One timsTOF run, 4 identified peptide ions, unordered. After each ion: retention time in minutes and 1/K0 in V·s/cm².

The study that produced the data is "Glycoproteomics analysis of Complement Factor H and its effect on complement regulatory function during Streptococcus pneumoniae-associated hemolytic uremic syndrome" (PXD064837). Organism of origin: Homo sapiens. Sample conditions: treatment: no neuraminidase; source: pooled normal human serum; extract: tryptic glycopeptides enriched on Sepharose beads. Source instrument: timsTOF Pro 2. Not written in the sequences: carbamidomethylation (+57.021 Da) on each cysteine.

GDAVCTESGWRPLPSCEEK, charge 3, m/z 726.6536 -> 1/K0 0.891, RT 11.3 min
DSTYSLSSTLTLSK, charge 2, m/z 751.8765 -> 1/K0 1.032, RT 14.0 min
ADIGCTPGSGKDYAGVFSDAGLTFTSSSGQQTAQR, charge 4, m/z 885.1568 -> 1/K0 1.035, RT 15.5 min
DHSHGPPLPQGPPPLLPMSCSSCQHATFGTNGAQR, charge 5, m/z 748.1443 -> 1/K0 0.887, RT 14.6 min